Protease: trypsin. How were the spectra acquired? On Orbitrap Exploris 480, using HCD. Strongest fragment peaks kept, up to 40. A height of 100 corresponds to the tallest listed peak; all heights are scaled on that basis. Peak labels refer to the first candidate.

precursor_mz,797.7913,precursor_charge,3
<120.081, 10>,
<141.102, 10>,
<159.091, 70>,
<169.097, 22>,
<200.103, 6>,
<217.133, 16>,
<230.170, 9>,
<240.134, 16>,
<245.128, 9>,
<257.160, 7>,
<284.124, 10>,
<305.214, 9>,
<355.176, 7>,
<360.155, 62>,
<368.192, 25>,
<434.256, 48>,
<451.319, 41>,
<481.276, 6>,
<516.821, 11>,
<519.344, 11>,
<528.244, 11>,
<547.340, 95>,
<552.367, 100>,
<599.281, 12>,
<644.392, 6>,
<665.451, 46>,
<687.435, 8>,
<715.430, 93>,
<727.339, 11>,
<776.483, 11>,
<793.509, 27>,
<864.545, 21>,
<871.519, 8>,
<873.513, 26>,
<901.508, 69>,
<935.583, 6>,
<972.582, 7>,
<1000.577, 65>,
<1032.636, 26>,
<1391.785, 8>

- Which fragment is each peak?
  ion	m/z
y1	451.319
y2	552.367
y3	665.451
y4	793.509
y5	864.545
y6	935.583
y7	1032.636
y7^2+	516.821
y10	1391.785
b1	434.256
b2	547.340
b3	644.392
b4	715.430
b5	901.508
b6	1000.577
y4-NH3	776.483
a2	519.344
a4	687.435
a5	873.513
a6	972.582
int PA-CO	141.102
int PA	169.097
int AQ	200.103
int PF-CO	217.133
int PAA	240.134
int PF	245.128
int DPA	284.124
int PAW	355.176
int PFD	360.155
int PAAQ	368.192
int PAAQI	481.276
int PFDPA	528.244
int PFDPAA	599.281
imm(F)	120.081
imm(W)	159.091
whole tag	305.214

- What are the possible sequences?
  (tmtpro)-EIPAWVPFDPAAQITK(tmtpro) (99%)

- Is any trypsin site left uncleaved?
  None present.